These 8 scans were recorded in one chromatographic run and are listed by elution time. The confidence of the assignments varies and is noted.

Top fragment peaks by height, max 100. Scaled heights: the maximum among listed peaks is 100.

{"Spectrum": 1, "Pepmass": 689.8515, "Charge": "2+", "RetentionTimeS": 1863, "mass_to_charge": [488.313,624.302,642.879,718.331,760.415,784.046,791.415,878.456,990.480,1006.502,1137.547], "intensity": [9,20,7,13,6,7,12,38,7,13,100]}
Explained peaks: y10 = 1137.547, y8 = 878.456, y11-H2O^2+ = 624.302, y9 = 1006.502, y7 = 791.415, y4 = 488.313
Candidate peptides: {"IQMQSSTDLDLK": "90%"}
Matched intensity: 83%
Bonds covered: 5 of 11
Residues the ladder does not order: I1-Q2, S6-D8, L9-K12

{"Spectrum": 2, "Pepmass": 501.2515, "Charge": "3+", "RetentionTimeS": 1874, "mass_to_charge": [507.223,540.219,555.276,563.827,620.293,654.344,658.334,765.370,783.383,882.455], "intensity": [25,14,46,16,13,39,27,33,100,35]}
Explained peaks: y6 = 783.383, y4 = 555.276, y5 = 654.344, y7 = 882.455, y6-H2O = 765.370, b5 = 620.293
Candidate peptides: {"YEVDLVEVC[Propionamide]HPK": "35%", "something else": "65%"}

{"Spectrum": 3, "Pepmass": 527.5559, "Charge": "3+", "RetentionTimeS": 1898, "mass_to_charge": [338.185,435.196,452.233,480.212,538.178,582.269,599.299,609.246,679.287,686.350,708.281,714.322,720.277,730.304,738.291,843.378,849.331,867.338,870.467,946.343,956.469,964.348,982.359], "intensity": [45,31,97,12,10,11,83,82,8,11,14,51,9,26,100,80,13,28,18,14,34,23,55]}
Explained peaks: b7 = 738.291, y3 = 452.233, y4 = 599.299, b6 = 609.246, y6 = 843.378, b9 = 982.359, y5 = 714.322, y2 = 338.185, y3-NH3 = 435.196, b8 = 867.338, b9-H2O = 964.348, b8-H2O = 849.331, y4-NH3 = 582.269, internal-PSAE[Cation:Al]E = 538.178, b7-H2O = 720.277
Candidate peptides: {"SIPSAEEEDFNYR, carrying an aluminium ion in place of three protons (+23.958 Da) at an undetermined site": "90%"}

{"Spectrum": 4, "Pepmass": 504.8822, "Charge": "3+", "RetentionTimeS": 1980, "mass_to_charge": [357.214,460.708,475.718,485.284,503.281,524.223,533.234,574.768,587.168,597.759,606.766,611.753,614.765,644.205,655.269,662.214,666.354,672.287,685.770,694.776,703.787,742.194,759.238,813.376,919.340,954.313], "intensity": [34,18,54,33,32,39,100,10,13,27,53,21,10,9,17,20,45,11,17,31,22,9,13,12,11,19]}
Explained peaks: y8^2+ = 533.234, y9^2+ = 606.766, y5 = 666.354, y8-H2O^2+ = 524.223, y3-NH3 = 357.214, y4 = 503.281, y9-H2O^2+ = 597.759, y10-H2O^2+ = 655.269, b5 = 587.168, y6 = 813.376, y9-CH4SO^2+ = 574.768
Candidate peptides: {"ANDFDLM[Oxidation]YEQVK and an aluminium ion in place of three protons (+23.958 Da), position not fixed by the fragments": "90%"}

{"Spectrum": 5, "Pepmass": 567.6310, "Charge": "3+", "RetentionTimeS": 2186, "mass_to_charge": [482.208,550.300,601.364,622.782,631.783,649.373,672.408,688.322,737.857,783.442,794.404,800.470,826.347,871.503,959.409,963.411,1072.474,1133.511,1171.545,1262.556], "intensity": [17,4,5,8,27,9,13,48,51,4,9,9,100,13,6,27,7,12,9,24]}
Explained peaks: y6 = 826.347, y12^2+ = 737.857, y11^2+ = 688.322, y7 = 963.411, y10^2+ = 631.783, y10 = 1262.556, y7^2+ = 482.208, y9 = 1133.511, y13^2+ = 794.404, y10-H2O^2+ = 622.782
Candidate peptides: {"ILVIEGLHP[Oxidation]M[Oxidation]FDER": "70%", "something else": "30%"}

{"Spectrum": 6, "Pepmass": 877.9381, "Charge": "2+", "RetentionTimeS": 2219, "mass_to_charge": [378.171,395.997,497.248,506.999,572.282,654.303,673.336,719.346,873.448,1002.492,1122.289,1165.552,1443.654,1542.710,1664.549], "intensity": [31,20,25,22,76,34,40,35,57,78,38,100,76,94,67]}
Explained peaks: y11 = 1165.552, y14 = 1542.710, y10 = 1002.492, y6 = 572.282, y13 = 1443.654, y9 = 873.448, y7 = 673.336, internal-VDY = 378.171
Candidate peptides: {"VLVDYYESLTPAGN[Deamidated]GR": "80%", "something else": "20%"}

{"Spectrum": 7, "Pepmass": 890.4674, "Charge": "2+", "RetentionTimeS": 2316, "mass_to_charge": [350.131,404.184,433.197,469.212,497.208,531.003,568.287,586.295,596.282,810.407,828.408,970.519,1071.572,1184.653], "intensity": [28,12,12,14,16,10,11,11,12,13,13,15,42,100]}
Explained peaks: y10 = 1184.653, y9 = 1071.572, b3 = 350.131, b4 = 497.208, y8 = 970.519, a4 = 469.212, b7 = 810.407, b5 = 596.282
Candidate peptides: {"YGEFVLTQENIEIPK": "90%"}
Matched intensity: 78%
Bonds covered: 5 of 14
Residues the ladder does not order: Y1-E3, Q8-K15

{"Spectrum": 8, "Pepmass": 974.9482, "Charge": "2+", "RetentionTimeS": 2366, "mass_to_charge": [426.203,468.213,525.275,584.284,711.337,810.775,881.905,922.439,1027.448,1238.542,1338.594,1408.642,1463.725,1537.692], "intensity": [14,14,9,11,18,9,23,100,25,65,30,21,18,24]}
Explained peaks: y7 = 922.439, y11 = 1238.542, b11 = 1027.448, y14 = 1537.692, y17^2+ = 881.905, y13 = 1408.642, internal-PGAEA = 426.203
Candidate peptides: {"WPGAEAVGSGDPLED[Methyl]FC[Carbamidomethyl]K": "20%", "WPGAEAVGSGDPLE[Methyl]DFC[Carbamidomethyl]K": "15%", "something else": "65%"}

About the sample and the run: Sample origin: Arabidopsis thaliana. Experimental condition: strain: Col-0; time: 2.5 weeks growth; medium: soil, 16 hour photoperiod. The protease used was trypsin. The instrument used was Q Exactive.